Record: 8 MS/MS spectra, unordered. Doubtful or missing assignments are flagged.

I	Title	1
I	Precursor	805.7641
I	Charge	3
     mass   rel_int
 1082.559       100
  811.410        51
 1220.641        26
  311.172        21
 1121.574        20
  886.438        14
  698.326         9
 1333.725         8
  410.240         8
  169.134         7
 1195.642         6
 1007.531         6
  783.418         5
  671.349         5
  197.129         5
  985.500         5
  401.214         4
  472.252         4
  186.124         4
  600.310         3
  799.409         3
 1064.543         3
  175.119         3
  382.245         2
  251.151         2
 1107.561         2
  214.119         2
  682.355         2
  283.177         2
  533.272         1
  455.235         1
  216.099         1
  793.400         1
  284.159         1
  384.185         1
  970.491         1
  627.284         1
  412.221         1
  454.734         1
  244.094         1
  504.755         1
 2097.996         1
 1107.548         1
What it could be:
1) HLGFD(cam)AIPVNVIPVSQAQAPER (confidence 65%)
2) (cam)-HLGFDAIPVNVIPVSQAQAPER (confidence 5%)
3) something else (confidence 30%)
Annotated peaks for the leading candidate: 1082.559 (y10), 811.410 (b7), 1220.641 (b11), 311.172 (internal-PVN), 1121.574 (b10), 886.438 (y8), 698.326 (b6), 1333.725 (b12), 410.240 (internal-PVNV), 169.134 (internal-PV-CO), 1195.642 (y11), 1007.531 (b9), 783.418 (a7), 671.349 (y6), 197.129 (internal-PV), 985.500 (y9), 401.214 (y3), 472.252 (y4), 186.124 (internal-VN-CO), 600.310 (y5), 799.409 (y7), 1064.543 (y10-H2O), 175.119 (y1), 251.151 (b2), 214.119 (internal-VN), 533.272 (y10-NH3^2+), 216.099 (internal-SQ), 793.400 (b7-H2O), 284.159 (internal-PVS), 384.185 (y3-NH3), 627.284 (b5), 412.221 (internal-PVSQ), 454.734 (b8^2+), 244.094 (internal-D(cam)A)

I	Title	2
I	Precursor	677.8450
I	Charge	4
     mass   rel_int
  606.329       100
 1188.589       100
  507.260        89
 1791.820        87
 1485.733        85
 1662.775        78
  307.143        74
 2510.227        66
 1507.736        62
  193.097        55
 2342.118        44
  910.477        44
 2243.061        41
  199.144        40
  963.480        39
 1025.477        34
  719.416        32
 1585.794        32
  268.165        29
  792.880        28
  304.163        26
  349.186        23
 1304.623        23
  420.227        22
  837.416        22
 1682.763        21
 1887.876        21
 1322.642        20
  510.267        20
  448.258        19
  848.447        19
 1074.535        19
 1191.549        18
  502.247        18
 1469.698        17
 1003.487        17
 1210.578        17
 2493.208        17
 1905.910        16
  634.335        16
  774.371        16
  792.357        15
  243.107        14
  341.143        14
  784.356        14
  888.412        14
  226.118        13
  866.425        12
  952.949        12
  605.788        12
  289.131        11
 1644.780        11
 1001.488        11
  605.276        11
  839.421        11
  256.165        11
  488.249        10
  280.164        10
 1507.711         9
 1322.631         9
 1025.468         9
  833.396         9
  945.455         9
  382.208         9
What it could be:
1) VVPAVNQIENHPSLPQDEIVSLC(cam)K and a sodium ion in place of a proton (+21.982 Da), position not fixed by the fragments (confidence 90%)
Annotated peaks: 606.329 (y5), 507.260 (y4), 307.143 (y2), 2510.227 (y22), 1507.736 (y13), 2342.118 (y20), 2243.061 (y19), 199.144 (b2), 719.416 (y6), 268.165 (internal-VPA), 420.227 (y3), 837.416 (y22^3+), 1887.876 (y16), 510.267 (internal-PAVNQ), 848.447 (y7), 1210.578 (y10), 2493.208 (y22-NH3), 605.788 (y10^2+), 289.131 (y2-H2O), 1644.780 (y14), 382.208 (internal-PAVN)

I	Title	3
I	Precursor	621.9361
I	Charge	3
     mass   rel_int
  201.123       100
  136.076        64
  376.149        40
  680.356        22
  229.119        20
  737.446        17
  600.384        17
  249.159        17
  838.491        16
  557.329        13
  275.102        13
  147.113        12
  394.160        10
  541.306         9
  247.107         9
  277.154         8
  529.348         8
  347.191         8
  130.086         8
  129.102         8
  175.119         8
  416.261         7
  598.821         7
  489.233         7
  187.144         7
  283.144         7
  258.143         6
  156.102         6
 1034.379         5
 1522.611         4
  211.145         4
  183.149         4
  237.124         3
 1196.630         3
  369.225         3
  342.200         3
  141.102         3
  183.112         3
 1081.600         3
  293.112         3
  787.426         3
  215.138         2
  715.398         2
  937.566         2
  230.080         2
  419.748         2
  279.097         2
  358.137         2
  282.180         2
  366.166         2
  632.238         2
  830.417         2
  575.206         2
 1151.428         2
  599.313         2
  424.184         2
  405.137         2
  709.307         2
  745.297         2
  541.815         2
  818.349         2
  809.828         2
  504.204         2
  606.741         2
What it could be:
1) DILYFNDDDGTPLAEK with a calcium ion in place of two protons (+37.947 Da) (unlocalised) (confidence 90%)
Annotated peaks: 201.123 (a2), 136.076 (Imm-Y), 229.119 (b2), 249.159 (internal-LY-CO), 557.329 (y5), 147.113 (y1), 277.154 (internal-LY), 347.191 (y3), 130.086 (y1-NH3), 129.102 (y1-H2O), 258.143 (y2-H2O), 1034.379 (b8), 1522.611 (y13), 211.145 (internal-PL), 183.149 (internal-PL-CO), 342.200 (b3), 715.398 (y7), 282.180 (internal-PLA), 830.417 (y8), 818.349 (y14^2+), 809.828 (y14-NH3^2+), 606.741 (y11^2+)

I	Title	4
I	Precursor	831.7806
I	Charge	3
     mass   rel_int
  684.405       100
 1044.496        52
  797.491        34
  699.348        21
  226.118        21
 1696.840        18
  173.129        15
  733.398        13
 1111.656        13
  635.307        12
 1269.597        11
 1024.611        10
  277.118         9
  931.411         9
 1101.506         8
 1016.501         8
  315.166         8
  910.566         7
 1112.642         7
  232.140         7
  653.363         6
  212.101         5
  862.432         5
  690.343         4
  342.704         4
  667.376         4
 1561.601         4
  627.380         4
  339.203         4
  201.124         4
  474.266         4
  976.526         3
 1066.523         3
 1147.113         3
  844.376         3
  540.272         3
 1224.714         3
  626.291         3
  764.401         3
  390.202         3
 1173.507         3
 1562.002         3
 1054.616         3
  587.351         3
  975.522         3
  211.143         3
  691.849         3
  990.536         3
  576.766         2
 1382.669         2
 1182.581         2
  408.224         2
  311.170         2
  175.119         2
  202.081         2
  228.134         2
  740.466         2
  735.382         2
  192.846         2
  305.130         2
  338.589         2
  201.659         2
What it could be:
1) SLSDQDRELPQISNLLPLLE(cam)R (confidence 70%)
2) something else (confidence 30%)
Annotated peaks: 684.405 (y5), 1044.496 (b9), 797.491 (y6), 226.118 (internal-PQ), 1696.840 (b15), 173.129 (a2), 1111.656 (y9), 635.307 (b11^2+), 1269.597 (b11), 1024.611 (y8), 931.411 (b8), 1016.501 (a9), 315.166 (internal-ISN), 910.566 (y7), 653.363 (internal-PQISNL), 342.704 (y5^2+), 667.376 (y5-NH3), 339.203 (internal-LPQ), 201.124 (b2), 474.266 (y3), 1147.113 (y19^2+), 587.351 (y4), 211.143 (internal-LP), 691.849 (b12^2+), 175.119 (y1), 202.081 (internal-SN), 228.134 (internal-NL)

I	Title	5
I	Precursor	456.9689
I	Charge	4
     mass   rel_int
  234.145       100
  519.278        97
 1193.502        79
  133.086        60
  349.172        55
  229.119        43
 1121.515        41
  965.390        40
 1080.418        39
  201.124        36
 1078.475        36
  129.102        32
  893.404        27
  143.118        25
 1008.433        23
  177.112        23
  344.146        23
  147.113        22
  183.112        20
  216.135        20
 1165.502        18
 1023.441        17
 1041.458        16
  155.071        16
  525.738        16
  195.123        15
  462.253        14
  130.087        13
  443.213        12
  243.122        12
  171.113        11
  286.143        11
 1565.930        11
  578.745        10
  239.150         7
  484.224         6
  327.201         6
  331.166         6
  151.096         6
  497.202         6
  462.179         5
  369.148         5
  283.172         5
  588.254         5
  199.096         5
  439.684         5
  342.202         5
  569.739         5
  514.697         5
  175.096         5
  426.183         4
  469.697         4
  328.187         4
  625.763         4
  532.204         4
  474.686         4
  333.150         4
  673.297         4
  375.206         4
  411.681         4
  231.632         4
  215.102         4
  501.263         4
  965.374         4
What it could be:
1) LDLDVLDGAQDLGLDSK plus a calcium ion in place of two protons (+37.947 Da), site not determined (confidence 90%)
Annotated peaks: 234.145 (y2), 519.278 (y5), 1193.502 (b11), 349.172 (y3), 229.119 (b2), 201.124 (a2), 1078.475 (b10), 129.102 (y1-H2O), 143.118 (internal-LG-CO), 344.146 (internal-DLD), 147.113 (y1), 216.135 (y2-H2O), 1165.502 (a11), 462.253 (y4), 130.087 (y1-NH3), 443.213 (internal-DLDV), 171.113 (internal-LG), 286.143 (internal-DLG), 578.745 (y11^2+), 342.202 (b3), 569.739 (y11-H2O^2+), 328.187 (internal-LDV), 231.632 (y4^2+), 215.102 (internal-DV), 501.263 (y5-H2O)

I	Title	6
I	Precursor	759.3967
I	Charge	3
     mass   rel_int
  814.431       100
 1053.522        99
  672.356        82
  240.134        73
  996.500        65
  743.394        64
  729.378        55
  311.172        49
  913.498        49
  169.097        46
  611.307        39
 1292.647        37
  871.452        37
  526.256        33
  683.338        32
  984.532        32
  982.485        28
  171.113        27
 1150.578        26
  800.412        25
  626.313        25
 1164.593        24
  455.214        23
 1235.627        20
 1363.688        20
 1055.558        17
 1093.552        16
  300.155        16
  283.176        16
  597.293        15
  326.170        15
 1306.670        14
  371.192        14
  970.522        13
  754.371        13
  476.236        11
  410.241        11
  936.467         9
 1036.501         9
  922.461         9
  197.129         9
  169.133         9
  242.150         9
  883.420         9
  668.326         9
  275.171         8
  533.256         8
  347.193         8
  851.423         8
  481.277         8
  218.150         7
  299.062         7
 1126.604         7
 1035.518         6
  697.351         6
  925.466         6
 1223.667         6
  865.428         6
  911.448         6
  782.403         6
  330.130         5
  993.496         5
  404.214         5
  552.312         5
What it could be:
1) AVEAPK(cam)EEAAPAAAVAAPVEEAK (confidence 45%)
2) AVEAPKE(cam)EAAPAAAVAAPVEEAK (confidence 25%)
3) something else (confidence 30%)
Annotated peaks for the leading candidate: 814.431 (y8), 1053.522 (b10), 672.356 (y6), 240.134 (internal-AAP), 743.394 (y7), 311.172 (internal-AAPA), 913.498 (y9), 169.097 (internal-AP), 611.307 (b12^2+), 1292.647 (b13), 683.338 (internal-PK(cam)EEAA), 984.532 (y10), 982.485 (b9), 171.113 (b2), 1150.578 (b11), 455.214 (internal-PVEE), 1363.688 (b14), 300.155 (b3), 283.176 (internal-PK(cam)), 326.170 (internal-PVE), 371.192 (b4), 476.236 (y4), 410.241 (internal-PAAAV), 1036.501 (b10-NH3), 197.129 (internal-PV), 169.133 (internal-PV-CO), 242.150 (internal-AAV), 347.193 (y3), 481.277 (internal-PAAAVA), 218.150 (y2), 1126.604 (y12), 1035.518 (b10-H2O), 1223.667 (y13), 911.448 (b8), 782.403 (b7), 330.130 (internal-EEA)

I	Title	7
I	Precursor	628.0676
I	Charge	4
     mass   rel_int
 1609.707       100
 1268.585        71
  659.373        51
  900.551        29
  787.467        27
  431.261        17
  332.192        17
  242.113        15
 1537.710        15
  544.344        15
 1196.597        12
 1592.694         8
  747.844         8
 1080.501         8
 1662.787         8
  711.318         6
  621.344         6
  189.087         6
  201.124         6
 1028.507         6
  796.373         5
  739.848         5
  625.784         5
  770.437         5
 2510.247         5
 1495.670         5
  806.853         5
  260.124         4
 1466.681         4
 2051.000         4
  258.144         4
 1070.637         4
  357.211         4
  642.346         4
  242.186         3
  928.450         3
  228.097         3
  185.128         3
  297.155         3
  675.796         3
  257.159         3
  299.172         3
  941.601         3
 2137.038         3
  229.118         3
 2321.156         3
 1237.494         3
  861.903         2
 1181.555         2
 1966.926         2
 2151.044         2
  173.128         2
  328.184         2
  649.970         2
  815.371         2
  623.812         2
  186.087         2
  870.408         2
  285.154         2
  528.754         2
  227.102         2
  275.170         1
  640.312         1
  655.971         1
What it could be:
1) STAISLFGQLPDPEDIKDIVGQK + a calcium ion in place of two protons (+37.947 Da) (site open) (confidence 90%)
Annotated peaks: 1609.707 (b15), 1268.585 (b12), 659.373 (y6), 900.551 (y8), 787.467 (y7), 431.261 (y4), 332.192 (y3), 242.113 (b3-H2O), 544.344 (y5), 621.344 (y11^2+), 189.087 (b2), 201.124 (internal-IS), 770.437 (y7-NH3), 260.124 (b3), 258.144 (y2-NH3), 357.211 (internal-DIK), 642.346 (y6-NH3), 242.186 (internal-IK), 185.128 (internal-AI), 257.159 (y2-H2O), 299.172 (internal-GQL), 2137.038 (y19), 229.118 (internal-DI), 2321.156 (y21), 173.128 (internal-IS-CO), 328.184 (internal-DIV), 623.812 (precursor-NH3^4+), 186.087 (internal-GQ), 285.154 (internal-VGQ), 227.102 (internal-PE), 275.170 (y2)

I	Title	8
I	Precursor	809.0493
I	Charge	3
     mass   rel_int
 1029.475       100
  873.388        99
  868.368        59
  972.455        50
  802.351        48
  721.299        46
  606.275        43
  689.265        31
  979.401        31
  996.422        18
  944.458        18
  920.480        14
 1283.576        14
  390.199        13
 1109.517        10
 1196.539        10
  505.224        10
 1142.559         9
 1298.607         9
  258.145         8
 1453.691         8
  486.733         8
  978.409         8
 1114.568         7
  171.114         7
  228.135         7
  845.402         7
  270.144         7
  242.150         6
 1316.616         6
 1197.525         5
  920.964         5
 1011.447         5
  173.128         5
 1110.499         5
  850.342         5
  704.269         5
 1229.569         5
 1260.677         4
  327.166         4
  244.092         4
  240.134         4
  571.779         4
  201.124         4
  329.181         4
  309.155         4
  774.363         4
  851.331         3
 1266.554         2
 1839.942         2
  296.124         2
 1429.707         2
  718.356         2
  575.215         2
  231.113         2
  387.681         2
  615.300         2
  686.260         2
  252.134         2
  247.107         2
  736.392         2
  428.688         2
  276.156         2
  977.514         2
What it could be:
1) REC(cam)ENLAVGLSSLQFN(deam)TDNEK (confidence 99%)
PTMs: carbamidomethylation on C3 and deamidation on N16
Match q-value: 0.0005
Annotated peaks: 1029.475 (b9), 873.388 (b7), 868.368 (y7), 972.455 (b8), 802.351 (b6), 721.299 (y6), 606.275 (y5), 689.265 (b5), 979.401 (y8-NH3), 996.422 (y8), 944.458 (a8), 1283.576 (y11), 390.199 (y3), 1109.517 (y9), 1196.539 (y10), 505.224 (y4), 1142.559 (b10), 1298.607 (b12-H2O), 258.145 (y2-H2O), 1453.691 (y13), 486.733 (b8^2+), 978.409 (y8-H2O), 1114.568 (a10), 171.114 (internal-AV), 228.135 (internal-NL), 242.150 (internal-LQ), 1316.616 (b12), 173.128 (internal-LS-CO), 704.269 (y6-NH3), 244.092 (internal-EN), 571.779 (b10^2+), 201.124 (internal-LS), 329.181 (internal-SLQ), 851.331 (y7-NH3), 1266.554 (y11-NH3), 1429.707 (b13), 575.215 (b4), 615.300 (b11^2+), 428.688 (b7-NH3^2+), 276.156 (y2)

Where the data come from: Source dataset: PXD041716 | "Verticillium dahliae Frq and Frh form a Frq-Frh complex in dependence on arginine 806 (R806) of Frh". The sample derives from Verticillium dahliae JR2. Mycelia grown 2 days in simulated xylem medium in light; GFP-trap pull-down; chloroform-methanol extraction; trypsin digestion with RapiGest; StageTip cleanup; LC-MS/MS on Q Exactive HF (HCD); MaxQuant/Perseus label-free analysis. Peptides were generated by digestion with trypsin. What were the spectra measured on? Q Exactive HF. Charge deconvolution was applied to those fragments whose charge was readable.